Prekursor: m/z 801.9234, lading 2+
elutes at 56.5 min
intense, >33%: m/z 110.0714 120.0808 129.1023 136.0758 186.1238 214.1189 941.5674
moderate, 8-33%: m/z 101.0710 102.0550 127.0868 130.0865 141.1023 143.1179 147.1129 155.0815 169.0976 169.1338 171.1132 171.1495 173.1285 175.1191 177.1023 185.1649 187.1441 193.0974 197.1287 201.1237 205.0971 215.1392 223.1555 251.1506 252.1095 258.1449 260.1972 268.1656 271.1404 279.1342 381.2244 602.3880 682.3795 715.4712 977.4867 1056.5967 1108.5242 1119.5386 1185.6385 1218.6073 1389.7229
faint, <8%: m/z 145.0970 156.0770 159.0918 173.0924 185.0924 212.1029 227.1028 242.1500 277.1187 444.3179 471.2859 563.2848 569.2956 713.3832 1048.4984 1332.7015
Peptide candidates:
- LTAVVANELEIMDGK 0.90
Modifications: none
Calculated mass: 1601.8335 Da
Explained intensity: 25%
Bond coverage: 6 of 14
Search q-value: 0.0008
Residues the ladder does not order: L1-T2, A3-V4, N7-E10, I11-G14
Assignments: 147.1129 (y1) | 563.2848 (y5) | 1048.4984 (y9) | 1119.5386 (y10) | 1218.6073 (y11) | 215.1392 (b2) | 129.1023 (y1-H2O) | 130.0865 (y1-NH3) | 186.1238 (y2-H2O) | 197.1287 (b2-H2O) | 268.1656 (b3-H2O) | 187.1441 (a2) | 102.0550 (E immonium)

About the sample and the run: The peptides result from digestion with trypsin. How were the ions fragmented? By HCD.